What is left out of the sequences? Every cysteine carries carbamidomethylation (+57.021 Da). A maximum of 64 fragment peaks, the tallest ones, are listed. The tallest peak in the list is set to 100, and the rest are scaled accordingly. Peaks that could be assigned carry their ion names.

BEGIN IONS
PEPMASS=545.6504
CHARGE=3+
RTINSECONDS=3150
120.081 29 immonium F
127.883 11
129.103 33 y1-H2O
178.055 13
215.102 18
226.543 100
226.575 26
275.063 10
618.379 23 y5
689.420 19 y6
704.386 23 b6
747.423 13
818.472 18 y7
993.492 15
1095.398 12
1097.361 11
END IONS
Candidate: KVLESFLEAETLKK - 0.90
Mass error: +0.2 ppm | Protein: DUF3352 domain-containing protein (Ferpe_0978, H9UC45) | Protein positions: 117-130 | Organism: Fervidobacterium pennivorans | Residues the ladder does not order: K1-F6, E10-K14

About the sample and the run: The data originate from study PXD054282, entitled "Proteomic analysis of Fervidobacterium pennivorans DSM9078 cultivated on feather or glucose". The biological material was derived from Fervidobacterium pennivorans DSM 9078. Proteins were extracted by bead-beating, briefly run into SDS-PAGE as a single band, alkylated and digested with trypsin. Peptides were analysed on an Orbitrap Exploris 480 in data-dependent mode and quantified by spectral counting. Proteolytic enzyme: trypsin. The peptides were measured on Orbitrap Exploris 480.